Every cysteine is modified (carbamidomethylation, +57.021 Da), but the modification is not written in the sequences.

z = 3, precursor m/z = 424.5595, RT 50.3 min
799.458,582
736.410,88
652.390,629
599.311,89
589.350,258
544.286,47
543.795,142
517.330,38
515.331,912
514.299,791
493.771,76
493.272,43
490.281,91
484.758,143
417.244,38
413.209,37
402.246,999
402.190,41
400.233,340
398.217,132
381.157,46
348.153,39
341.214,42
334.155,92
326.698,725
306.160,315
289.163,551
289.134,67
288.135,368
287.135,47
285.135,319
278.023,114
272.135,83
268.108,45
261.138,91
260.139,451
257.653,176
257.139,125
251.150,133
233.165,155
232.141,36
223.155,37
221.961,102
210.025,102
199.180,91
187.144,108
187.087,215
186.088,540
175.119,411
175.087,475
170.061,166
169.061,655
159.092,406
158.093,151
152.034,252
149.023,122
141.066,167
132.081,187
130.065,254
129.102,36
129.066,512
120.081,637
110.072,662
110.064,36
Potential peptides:
  GQTWFHLLGGR (99%)
Elemental formula: C59H86N18O14; Precursor mass error: -0.3 ppm; Backbone bonds with an ion: 9 of 10; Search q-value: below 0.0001; Protein match: Nudix hydrolase domain-containing protein (FRAAL6310, Q0RC94); Protein positions: 51-61; Protein's organism: Frankia alni; Precursor neutral mass: 1270.657 Da; Order not fixed by the main ion series: G1-Q2
Annotated peaks:
mz,ion
175.119,y1
232.141,y2
289.163,y3
402.246,y4
515.331,y5
652.390,y6
326.698,y6++
799.458,y7
400.233,y7++
493.272,y8++
543.795,y9++
186.088,b2
287.135,b3
272.135,y3-NH3
484.758,y8-NH3++
599.311,y10-NH3++
169.061,b2-NH3
158.093,a2
223.155,internal HL-CO
251.150,internal HL
257.139,internal FH-CO
260.139,internal TW-CO
285.135,internal FH
288.135,internal TW
306.160,internal WF-CO
334.155,internal WF
398.217,internal FHL
110.072,H immonium
120.081,F immonium
159.092,W immonium

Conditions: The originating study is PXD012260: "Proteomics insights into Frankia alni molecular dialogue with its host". Sample species: Frankia alni ACN14a. Conditions of this sample: strain: ACN14a. Digestion protease: trypsin. Instrument: Q Exactive.